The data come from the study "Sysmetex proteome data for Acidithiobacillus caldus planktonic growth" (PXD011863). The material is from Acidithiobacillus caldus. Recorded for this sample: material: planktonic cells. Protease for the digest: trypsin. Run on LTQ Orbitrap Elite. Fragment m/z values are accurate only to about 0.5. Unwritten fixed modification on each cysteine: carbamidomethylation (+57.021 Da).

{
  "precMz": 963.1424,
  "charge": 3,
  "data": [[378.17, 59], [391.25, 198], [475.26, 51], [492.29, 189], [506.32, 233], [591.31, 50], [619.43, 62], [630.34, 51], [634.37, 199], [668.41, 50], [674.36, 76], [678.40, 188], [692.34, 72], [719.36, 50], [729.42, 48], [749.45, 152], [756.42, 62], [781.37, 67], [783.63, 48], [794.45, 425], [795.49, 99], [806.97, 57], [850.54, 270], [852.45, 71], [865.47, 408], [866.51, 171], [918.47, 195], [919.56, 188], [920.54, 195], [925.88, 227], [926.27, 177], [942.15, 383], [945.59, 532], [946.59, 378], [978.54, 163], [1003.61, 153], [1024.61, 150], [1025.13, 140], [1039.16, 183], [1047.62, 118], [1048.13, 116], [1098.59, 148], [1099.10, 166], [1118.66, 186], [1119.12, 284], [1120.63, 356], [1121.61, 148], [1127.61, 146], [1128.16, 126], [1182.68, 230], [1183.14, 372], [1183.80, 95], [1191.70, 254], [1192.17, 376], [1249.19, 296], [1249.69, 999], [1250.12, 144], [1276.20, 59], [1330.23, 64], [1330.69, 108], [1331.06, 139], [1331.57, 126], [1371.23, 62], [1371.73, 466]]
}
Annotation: 391.25 y3, 506.32 y4, 634.37 y6, 794.45 y7, 865.47 y8, 978.54 y9, 1120.63 y11, 918.47 b8, 1047.62 b20^2, 1127.61 b21^2, 1191.70 b23^2, 1249.19 b24^2, 1371.23 b26^2, 1118.66 b21-H2O^2, 1182.68 b23-H2O^2, 795.49 y7 isotope, 866.51 y8 isotope, 1121.61 y11 isotope
Assignment: AHDMNYSVPIIADVQLAALACGADPFK
Est. probability: 0.90
Modified residues: only the fixed ones | Chemical formula: C128H199N33O39S2 | Calculated mass: 2886.4044 Da | Share of listed intensity explained: 32% | Bonds covered: 9 of 26